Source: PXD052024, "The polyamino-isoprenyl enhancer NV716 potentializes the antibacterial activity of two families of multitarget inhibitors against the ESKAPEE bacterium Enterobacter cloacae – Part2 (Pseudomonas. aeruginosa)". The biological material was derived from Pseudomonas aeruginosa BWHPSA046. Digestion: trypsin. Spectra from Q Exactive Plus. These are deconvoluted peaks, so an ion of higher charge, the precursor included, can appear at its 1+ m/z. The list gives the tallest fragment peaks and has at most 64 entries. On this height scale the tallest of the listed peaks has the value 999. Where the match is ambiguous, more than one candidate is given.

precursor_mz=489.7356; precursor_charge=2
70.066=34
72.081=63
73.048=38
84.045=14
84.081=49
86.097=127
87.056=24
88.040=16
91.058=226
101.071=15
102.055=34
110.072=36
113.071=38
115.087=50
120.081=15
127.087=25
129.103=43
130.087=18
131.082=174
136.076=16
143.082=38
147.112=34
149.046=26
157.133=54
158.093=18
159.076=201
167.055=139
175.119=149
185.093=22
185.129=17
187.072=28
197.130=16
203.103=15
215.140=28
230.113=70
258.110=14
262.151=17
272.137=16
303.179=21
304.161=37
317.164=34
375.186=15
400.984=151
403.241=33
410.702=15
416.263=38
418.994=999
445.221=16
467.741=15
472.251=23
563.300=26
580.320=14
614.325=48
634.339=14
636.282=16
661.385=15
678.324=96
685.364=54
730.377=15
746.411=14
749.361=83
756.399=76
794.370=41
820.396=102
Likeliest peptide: SAAADM(ox)LQR
Certainty: near certain
Next best: -
Theoretical neutral mass: 977.4600 Da
Precursor mass error: -3.5 ppm
Matched intensity: 35%
Backbone bonds with an ion: 7 of 8
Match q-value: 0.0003
Protein: L-aspartate oxidase (nadB, Q51363)
Position in protein: 401-409
Taxon: Pseudomonas aeruginosa
Observed mass: 977.457 Da
Order not fixed by the main ion series: S1-A2
What each peak is:
mz,ion
159.08,b(2)
131.08,a(2)
175.12,y(1)
86.10,immonium L/I
820.40,y(7)
678.32,y(5)
749.36,y(6)
756.40,y(7)-64
230.11,b(3)
685.36,y(6)-64
614.33,y(5)-64
416.26,y(3)
563.30,y(4)
303.18,y(2)
158.09,y(1)-17
88.04,immonium D
410.70,y(7)^2
101.07,immonium Q
375.19,y(6)^2
258.11,internal-AAD
84.05,immonium Q-17